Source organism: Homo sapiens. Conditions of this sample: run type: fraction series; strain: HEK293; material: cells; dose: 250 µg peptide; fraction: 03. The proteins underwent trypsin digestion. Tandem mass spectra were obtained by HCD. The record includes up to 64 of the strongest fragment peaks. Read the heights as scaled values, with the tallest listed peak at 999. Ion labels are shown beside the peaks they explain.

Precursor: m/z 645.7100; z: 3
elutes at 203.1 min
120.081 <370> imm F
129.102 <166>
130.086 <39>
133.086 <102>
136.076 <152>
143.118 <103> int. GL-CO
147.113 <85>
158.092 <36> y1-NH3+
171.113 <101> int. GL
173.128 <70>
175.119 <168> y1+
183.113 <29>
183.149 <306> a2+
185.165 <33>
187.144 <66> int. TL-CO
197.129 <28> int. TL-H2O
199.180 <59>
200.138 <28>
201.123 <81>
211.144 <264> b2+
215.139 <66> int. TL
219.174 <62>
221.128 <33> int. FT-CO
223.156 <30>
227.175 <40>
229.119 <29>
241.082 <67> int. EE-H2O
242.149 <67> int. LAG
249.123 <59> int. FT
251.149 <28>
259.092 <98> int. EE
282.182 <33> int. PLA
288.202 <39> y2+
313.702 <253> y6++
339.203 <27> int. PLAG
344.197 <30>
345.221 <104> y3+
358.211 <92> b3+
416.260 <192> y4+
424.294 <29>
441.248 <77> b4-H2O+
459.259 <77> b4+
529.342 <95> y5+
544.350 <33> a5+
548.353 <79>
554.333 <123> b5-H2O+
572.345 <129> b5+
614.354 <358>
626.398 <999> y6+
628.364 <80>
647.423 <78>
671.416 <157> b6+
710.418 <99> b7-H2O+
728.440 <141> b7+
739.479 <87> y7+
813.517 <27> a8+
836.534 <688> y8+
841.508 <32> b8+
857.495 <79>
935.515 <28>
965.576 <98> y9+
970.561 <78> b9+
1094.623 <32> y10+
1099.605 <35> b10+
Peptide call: PLFTLVGLEEPLPLAGIR
Estimated confidence: 0.99
Modifications: none; Chemical formula: C92H151N21O24; Monoisotopic mass: 1934.1241 Da; Intensity explained: 76%; Backbone bonds with an ion: 16 of 17; Protein's organism: Homo sapiens; Measured neutral mass: 1934.108 Da; Residues whose order the peaks leave open: P1-L2